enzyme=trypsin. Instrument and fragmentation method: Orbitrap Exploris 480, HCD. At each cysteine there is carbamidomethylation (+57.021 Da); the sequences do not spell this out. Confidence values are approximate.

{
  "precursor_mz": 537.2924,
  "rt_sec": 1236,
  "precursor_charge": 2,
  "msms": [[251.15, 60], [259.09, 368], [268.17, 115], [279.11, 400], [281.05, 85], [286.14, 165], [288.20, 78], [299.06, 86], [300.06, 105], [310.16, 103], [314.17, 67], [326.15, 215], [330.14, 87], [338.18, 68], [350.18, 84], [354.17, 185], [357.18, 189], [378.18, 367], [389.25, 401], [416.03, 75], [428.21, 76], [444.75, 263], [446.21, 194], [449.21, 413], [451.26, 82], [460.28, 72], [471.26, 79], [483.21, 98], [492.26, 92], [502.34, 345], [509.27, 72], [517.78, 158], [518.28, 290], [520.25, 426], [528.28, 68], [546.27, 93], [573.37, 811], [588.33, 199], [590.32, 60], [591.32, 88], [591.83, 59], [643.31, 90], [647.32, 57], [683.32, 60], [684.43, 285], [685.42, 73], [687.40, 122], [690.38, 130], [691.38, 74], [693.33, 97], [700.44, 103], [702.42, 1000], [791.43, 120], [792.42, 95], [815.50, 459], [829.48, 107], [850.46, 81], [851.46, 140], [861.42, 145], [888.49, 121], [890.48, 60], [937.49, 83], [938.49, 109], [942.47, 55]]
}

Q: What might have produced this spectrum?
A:
- EEIEAITLR, 90%

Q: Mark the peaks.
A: [(288.20, "y2"), (389.25, "y3"), (502.34, "y4"), (573.37, "y5"), (702.42, "y6"), (815.50, "y7"), (259.09, "b2"), (354.17, "b3-H2O"), (483.21, "b4-H2O"), (314.17, "internal-IEA")]
Probably mixed in: IAPTVMVDVK/2 at m/z 536.81, with y5 591.32, y6 690.38, y7 791.43, y8 888.49